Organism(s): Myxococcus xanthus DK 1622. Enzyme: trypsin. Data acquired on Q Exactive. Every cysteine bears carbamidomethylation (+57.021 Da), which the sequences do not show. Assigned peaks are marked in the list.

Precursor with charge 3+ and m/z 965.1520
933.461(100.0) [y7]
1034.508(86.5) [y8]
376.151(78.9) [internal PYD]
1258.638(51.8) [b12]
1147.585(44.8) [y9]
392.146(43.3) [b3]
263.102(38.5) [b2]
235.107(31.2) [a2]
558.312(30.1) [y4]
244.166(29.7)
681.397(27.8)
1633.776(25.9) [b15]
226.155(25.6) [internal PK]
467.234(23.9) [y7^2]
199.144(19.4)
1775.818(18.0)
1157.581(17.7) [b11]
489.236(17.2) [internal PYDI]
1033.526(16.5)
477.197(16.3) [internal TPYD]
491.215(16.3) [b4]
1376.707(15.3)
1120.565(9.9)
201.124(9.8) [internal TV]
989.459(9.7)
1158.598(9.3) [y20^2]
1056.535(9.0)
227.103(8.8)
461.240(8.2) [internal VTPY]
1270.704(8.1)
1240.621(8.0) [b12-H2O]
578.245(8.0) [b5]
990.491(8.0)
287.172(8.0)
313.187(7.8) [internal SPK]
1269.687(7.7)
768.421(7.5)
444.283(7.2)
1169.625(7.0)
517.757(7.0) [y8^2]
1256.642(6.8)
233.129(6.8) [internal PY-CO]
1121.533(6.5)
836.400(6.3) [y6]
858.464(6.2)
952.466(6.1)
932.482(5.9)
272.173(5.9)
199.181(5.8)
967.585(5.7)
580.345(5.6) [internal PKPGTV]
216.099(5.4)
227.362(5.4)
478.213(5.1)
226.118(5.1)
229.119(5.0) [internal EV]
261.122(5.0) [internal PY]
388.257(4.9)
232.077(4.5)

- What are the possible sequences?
  DFEVSPKPGTVTPYDIITPYN[Deamidated]HFVR (prob. 0.95)

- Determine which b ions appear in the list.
  b2, b3, b4, b5, b11, b12 and b15.